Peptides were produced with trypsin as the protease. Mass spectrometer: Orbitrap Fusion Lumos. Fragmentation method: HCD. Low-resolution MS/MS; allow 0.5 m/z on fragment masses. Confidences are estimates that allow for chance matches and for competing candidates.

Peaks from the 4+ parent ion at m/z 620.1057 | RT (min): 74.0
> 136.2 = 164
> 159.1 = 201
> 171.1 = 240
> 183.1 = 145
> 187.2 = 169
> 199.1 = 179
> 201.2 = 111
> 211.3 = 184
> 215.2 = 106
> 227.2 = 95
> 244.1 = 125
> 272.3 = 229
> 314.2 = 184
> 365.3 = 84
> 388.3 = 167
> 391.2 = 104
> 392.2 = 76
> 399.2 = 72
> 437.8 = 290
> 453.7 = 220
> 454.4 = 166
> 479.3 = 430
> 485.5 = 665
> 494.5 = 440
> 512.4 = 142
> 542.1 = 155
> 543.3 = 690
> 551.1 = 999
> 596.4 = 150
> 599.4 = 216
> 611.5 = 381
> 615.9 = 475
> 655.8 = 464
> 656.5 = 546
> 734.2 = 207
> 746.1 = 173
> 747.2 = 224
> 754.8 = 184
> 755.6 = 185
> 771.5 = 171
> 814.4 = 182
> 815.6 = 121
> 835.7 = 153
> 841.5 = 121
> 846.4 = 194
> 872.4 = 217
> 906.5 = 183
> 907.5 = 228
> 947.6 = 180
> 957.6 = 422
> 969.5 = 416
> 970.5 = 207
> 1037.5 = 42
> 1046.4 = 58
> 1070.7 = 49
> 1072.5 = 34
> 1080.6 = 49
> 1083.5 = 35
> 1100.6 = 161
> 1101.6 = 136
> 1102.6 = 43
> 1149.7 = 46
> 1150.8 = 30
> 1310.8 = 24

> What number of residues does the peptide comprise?
Peptide length = 23 residues.

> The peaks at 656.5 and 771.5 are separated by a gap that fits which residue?
The distance between the peaks is 115.0, which fits the residue mass of aspartate (D), 115.0.

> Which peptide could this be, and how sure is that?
{"QGARQPHVLLPLPTPTDLPGLTR": 0.99}

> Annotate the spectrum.
272.3 y(5)++, 388.3 b(7)++, 437.8 b(8)++ or b(12)+++, 485.5 y(9)++, 494.5 b(9)++, 543.3 y(5)+, 551.1 b(10)++, 599.4 b(11)++, 615.9 p-H2O++++, 655.8 b(12)++, 656.5 y(6)+, 746.1 y(14)++ or b(14)-H2O++, 754.8 b(14)++, 771.5 y(7)+, 846.4 a(8)+, 872.4 y(8)+, 969.5 y(9)+, 1070.7 y(10)+, 1072.5 a(10)+, 1083.5 b(10)-NH3+, 1100.6 b(10)+, 1149.7 y(11)-H2O+, 1150.8 y(11)-H2O+ iso1, 1310.8 b(12)+

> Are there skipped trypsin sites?
Yes, 1; the enzyme did not cut after R4.

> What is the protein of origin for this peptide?
Mediator of RNA polymerase II transcription subunit 26 (Med26, Q7TN02), residues 511 to 533.

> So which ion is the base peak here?
Peak at m/z 551.1, assigned b(10)++: the first 10 residues (QGARQPHVLL), charge 2+.